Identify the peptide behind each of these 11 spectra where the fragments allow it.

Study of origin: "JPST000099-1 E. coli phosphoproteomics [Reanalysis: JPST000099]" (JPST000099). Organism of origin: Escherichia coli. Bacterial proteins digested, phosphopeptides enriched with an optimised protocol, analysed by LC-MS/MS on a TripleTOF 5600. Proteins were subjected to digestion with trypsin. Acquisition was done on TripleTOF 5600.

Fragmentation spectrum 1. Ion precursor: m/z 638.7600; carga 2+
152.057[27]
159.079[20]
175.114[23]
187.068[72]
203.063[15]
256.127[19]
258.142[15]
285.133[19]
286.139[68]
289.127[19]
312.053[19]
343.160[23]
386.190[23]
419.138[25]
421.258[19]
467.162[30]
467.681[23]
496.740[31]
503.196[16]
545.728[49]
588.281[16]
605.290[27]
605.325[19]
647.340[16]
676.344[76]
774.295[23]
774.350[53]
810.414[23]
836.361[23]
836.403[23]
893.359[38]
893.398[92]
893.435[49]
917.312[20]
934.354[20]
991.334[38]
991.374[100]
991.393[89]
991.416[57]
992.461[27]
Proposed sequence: DAVGC(+57.02)ADS(+79.97)FVR (99%)
Peak identities: 421.258 y_3, 934.354 y_7, 467.681 y_7(2+), 991.374 y_8, 545.728 y_9(2+), 286.139 b_3, 343.160 b_4, 503.196 b_5, 676.344 y_6-H3PO4, 893.398 y_8-H3PO4, 992.461 y_9-H3PO4, 496.740 y_9-H3PO4(2+), 159.079 a_2, 258.142 a_3

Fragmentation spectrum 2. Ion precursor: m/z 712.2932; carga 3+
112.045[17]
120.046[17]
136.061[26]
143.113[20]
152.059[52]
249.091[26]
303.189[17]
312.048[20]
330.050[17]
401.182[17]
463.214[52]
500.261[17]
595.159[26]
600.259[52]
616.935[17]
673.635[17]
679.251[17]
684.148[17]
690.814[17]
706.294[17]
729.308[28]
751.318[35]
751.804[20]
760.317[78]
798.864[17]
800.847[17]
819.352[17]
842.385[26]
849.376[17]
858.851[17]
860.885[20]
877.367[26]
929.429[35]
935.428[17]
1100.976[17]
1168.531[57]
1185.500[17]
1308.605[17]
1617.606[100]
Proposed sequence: GLM(+15.99)TVGEM(+15.99)S(+79.97)STSLEHC(+57.02)QR (40%); else GLM(+15.99)TVGEM(+15.99)SS(+79.97)TSLEHC(+57.02)QR (30%); else GLM(+15.99)TVGEM(+15.99)SST(+79.97)SLEHC(+57.02)QR (15%); else something unlisted (15%)
Peak identities for the first candidate: 463.214 y_3, 600.259 y_4, 729.308 y_5, 842.385 y_6, 929.429 y_7, 1617.606 y_13, 858.851 y_14(2+), 760.317 y_13-H3PO4(2+), 401.182 b_4-H2O, 500.261 b_5-H2O, 1308.605 b_13-H3PO4, 706.294 parent-H2O(3+), 249.091 int M(+15.99)T

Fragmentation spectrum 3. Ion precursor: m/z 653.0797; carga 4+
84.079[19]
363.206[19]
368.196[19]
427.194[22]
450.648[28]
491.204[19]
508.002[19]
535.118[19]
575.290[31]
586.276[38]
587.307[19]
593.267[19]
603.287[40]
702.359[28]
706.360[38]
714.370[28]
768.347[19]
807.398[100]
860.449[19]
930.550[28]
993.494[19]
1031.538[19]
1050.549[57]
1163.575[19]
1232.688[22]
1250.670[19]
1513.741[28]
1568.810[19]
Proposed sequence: VEM(+15.99)NLVTSQGVGQSIGSVTITETDK (90%)
Peak identities: 593.267 y_5, 706.360 y_6, 807.398 y_7, 993.494 y_9, 1050.549 y_10, 1250.670 y_12, 860.449 y_17(2+), 603.287 b_5, 702.359 b_6, 575.290 a_5

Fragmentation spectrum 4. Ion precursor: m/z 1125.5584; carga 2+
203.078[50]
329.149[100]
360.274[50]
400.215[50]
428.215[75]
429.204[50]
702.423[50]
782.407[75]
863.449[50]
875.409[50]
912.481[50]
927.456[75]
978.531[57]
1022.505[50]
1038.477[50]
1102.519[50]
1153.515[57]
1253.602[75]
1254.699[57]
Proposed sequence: DVNVPDIGSDEVEVT(+79.97)EILVK (60%); else something unlisted (40%)
Peak identities: 782.407 y_6, 329.149 b_3, 428.215 b_4, 863.449 y_7-H2O, 912.481 y_17-H3PO4(2+)

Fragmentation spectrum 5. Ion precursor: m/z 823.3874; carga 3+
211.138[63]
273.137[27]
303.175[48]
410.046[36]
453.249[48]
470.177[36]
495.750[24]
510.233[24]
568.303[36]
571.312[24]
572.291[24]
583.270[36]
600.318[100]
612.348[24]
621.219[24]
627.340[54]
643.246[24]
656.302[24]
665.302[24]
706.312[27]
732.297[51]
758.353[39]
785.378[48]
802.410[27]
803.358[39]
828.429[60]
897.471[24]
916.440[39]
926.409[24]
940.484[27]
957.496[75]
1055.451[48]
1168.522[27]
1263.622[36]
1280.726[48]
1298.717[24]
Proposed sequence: AEEAAEMAISSPLLEDIDLS(+79.97)GAR (90%)
Peak identities: 303.175 y_3, 470.177 y_4, 583.270 y_5, 926.409 y_8, 1055.451 y_9, 1168.522 y_10, 732.297 b_7, 600.318 y_6-H3PO4, 828.429 y_8-H3PO4, 1263.622 y_11-H2O, 568.303 int PLLED

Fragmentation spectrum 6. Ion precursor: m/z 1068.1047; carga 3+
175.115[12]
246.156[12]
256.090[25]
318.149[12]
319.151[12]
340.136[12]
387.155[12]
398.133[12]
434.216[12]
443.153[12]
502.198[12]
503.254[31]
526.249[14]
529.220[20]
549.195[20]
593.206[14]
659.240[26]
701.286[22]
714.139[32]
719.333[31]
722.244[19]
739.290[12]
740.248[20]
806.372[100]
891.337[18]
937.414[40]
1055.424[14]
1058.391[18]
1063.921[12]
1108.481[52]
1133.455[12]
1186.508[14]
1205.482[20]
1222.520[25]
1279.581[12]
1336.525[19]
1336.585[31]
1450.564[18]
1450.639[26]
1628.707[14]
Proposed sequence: NASNDGSEGMLGAGTGM(+15.99)DANGGNGNMSSEEQAR (75%); else NASNDGSEGM(+15.99)LGAGTGMDANGGNGNMSSEEQAR (10%)
Peak identities for the first candidate: 246.156 y_2, 503.254 y_4, 719.333 y_6, 806.372 y_7, 937.414 y_8, 1108.481 y_10, 1222.520 y_11, 1063.921 y_22(2+), 387.155 b_4, 502.198 b_5, 1133.455 b_12, 1205.482 y_11-NH3, 1055.424 y_22-NH3(2+), 256.090 b_3-NH3

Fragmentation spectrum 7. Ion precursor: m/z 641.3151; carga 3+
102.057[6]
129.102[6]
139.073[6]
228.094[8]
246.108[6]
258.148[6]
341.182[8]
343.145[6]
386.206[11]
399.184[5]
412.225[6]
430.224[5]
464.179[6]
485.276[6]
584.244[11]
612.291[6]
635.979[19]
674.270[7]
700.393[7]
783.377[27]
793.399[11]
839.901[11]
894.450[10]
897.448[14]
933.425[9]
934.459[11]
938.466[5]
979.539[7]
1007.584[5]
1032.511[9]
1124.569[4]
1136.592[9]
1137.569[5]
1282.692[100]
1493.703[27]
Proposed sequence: WIERHATTEYC(+57.02)LKTGG (90%)
Peak identities: 1493.703 y_13, 793.399 b_6, 894.450 b_7, 1124.569 b_9

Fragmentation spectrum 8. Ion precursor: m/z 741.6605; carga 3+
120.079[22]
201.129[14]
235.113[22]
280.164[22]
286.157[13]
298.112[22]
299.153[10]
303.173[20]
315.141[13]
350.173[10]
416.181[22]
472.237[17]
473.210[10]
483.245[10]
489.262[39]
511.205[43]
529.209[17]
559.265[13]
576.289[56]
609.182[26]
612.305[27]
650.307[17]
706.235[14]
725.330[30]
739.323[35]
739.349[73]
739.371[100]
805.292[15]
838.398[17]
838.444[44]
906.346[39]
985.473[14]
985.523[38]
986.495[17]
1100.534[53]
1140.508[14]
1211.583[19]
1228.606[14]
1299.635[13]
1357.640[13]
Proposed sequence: WSDGT(+79.97)PVTAQDFVYSWQR (60%); else WS(+79.97)DGTPVTAQDFVYSWQR (35%)
Peak identities for the first candidate: 303.173 y_2, 489.262 y_3, 576.289 y_4, 739.349 y_5, 985.473 y_7, 1100.534 y_8, 1299.635 y_10, 650.307 y_10(2+), 286.157 y_2-NH3, 472.237 y_3-NH3, 559.265 y_4-NH3, 529.209 b_5-H3PO4, 609.182 b_5-H2O, 706.235 b_6-H2O, 725.330 b_7-H3PO4, 805.292 b_7-H2O, 906.346 b_8-H2O, 1140.508 b_11-H3PO4, 350.173 int VYS, 120.079 Imm-F

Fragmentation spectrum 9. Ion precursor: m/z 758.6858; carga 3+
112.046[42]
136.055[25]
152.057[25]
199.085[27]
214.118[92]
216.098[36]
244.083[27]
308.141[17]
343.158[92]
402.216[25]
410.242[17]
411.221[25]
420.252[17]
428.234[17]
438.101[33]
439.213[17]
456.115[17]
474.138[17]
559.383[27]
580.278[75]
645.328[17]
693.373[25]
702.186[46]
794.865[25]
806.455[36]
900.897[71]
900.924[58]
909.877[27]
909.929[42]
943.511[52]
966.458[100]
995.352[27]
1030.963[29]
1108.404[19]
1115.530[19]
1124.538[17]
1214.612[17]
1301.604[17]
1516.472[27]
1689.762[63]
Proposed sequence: VNEIETY(+79.97)MDGVHLIC(+57.02)TTAK (90%); else VNEIET(+79.97)YMDGVHLIC(+57.02)TTAK (5%)
Peak identities for the first candidate: 420.252 y_4, 580.278 y_5, 693.373 y_6, 806.455 y_7, 943.511 y_8, 1214.612 y_11, 794.865 y_13(2+), 1689.762 y_14, 909.877 y_15(2+), 966.458 y_16(2+), 1030.963 y_17(2+), 214.118 b_2, 343.158 b_3, 900.897 y_15-H2O(2+), 439.213 b_4-NH3

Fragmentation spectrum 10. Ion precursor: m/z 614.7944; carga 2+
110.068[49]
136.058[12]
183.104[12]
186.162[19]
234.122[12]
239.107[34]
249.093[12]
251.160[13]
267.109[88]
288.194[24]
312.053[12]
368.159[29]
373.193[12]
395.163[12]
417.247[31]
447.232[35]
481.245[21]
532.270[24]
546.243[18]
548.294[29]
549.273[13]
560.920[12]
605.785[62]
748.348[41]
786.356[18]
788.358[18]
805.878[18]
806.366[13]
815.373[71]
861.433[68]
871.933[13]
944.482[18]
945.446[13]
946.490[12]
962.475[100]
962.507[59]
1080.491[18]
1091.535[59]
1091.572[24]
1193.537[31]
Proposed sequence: HETISEDELR (99%)
Peak identities: 417.247 y_3, 532.270 y_4, 748.348 y_6, 861.433 y_7, 962.475 y_8, 1091.535 y_9, 267.109 b_2, 368.159 b_3, 481.245 b_4, 944.482 y_8-H2O, 945.446 y_8-NH3, 249.093 b_2-H2O, 605.785 parent-H2O(2+)

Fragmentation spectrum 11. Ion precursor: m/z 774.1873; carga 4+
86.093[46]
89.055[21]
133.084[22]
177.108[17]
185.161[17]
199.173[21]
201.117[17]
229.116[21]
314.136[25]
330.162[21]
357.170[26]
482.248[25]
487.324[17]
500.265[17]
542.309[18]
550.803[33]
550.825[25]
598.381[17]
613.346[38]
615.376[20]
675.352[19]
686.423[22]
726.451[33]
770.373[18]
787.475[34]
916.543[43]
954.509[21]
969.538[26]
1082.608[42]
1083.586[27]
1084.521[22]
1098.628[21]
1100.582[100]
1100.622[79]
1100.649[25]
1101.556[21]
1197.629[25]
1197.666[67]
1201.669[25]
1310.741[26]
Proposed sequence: IIDLSAIQDEVILVAADLTPSETAQLNLK (90%)
Peak identities: 487.324 y_4, 615.376 y_5, 686.423 y_6, 787.475 y_7, 1100.582 y_10, 550.803 y_10(2+), 542.309 b_5, 613.346 b_6, 726.451 b_7, 969.538 b_9, 1197.629 b_11, 1310.741 b_12, 1083.586 y_10-NH3, 314.136 int PSE